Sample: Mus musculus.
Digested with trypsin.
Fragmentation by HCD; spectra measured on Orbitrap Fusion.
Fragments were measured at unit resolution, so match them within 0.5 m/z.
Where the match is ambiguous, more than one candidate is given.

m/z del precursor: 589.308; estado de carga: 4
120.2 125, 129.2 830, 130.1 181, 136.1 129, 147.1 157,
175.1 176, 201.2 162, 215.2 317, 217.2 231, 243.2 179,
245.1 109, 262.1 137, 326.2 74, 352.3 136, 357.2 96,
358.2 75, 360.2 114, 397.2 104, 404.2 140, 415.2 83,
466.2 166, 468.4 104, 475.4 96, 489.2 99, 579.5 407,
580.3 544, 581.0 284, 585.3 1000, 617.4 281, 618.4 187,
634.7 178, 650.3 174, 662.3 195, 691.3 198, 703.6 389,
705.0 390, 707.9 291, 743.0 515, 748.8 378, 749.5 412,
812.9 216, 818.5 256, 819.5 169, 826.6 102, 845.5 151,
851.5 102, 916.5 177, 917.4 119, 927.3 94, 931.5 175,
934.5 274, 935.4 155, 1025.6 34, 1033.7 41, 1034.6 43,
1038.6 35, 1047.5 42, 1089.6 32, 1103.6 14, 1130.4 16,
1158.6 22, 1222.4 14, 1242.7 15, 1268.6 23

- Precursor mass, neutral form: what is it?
  The neutral mass is 2353.203 Da, from (m/z − 1.00728) × 4.

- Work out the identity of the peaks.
  175.1 [y(1)] | 703.6 [y(6)] | 352.3 [y(6)^2] | 818.5 [y(7)] | 931.5 [y(8)] | 466.2 [y(8)^2] | 1268.6 [y(11)] | 691.3 [y(12)^2] | 748.8 [y(13)^2] | 812.9 [y(14)^2] | 580.3 [y(15)^3] | 927.3 [y(16)^2] | 662.3 [y(17)^3] | 705.0 [y(18)^3] | 743.0 [y(19)^3] | 617.4 [b(5)] | 475.4 [b(12)^3] | 826.6 [b(14)^2] | 1033.7 [b(18)^2] | 634.7 [y(11)^2 or b(11)-H2O^2] | 819.5 [y(7)+i]

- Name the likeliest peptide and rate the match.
  KLEMDLKDLEAHIDTANKNR
Reliability: very strong, 99%

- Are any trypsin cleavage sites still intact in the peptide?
  n = 3; after K1, K7 and K18.